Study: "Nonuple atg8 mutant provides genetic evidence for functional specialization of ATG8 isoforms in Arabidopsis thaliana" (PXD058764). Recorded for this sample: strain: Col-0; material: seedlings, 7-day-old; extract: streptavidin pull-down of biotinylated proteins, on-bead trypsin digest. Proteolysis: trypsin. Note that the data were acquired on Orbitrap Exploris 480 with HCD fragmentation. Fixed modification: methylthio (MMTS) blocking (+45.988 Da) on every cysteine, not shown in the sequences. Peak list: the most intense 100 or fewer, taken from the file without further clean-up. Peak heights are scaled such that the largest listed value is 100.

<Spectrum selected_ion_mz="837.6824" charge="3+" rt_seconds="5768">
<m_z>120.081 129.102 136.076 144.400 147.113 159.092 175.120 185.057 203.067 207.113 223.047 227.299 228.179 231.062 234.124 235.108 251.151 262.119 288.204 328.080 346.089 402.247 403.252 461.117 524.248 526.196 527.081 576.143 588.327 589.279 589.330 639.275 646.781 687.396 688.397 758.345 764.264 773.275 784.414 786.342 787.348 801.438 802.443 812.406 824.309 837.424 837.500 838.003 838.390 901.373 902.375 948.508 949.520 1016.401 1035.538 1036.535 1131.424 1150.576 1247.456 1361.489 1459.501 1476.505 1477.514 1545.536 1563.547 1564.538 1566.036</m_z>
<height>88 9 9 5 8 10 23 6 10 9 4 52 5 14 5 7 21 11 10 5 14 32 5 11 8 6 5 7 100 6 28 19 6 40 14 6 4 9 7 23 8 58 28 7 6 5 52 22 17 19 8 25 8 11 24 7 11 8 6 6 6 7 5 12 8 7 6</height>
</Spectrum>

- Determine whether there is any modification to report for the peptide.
  No reportable modification.

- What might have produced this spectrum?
  LHGSEDFDDDDDDSFNVWNLR - 99%

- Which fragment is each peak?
  y4 588.327 | Imm-F 120.081 | y6 801.438 | y5 687.396 | y3 402.247 | y4 13C 589.330 | y6 13C 802.443 | y7 948.508 | y8 1035.538 | b7 786.342 | y1 175.120 | b2 251.151 | b6 639.275 | b8 901.373 | int(DDD) 346.089 | int(DD) 231.062 | y5 13C 688.397 | b14-H2O 1545.536 | int(FN) 262.119 | int(DDDD) 461.117 | b9 1016.401 | b10 1131.424 | int(DS) 203.067 | Imm-W 159.092 | y2 288.204 | int(SF-CO) 207.113 | b14-H2O++ 773.275 | b8 13C 902.375 | b5 524.248 | b14 1563.547 | b7 13C 787.348 | y9 1150.576 | y7 13C 949.520 | y6-NH3 784.414 | b14 13C 1564.538 | b13 1476.505 | int(SF) 235.108 | y8 13C 1036.535 | b12 1361.489 | int(DS-H2O) 185.057 | a7 758.345 | b13 13C 1477.514 | int(FN-CO) 234.124 | y3 13C 403.252

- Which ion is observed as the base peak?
  m/z 588.327 = y4; the last 4 residues (WNLR), charge 1+.

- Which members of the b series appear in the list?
  b2, b5, b6, b7, b8, b9, b10, b12, b13 and b14.

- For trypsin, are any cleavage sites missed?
  None were missed.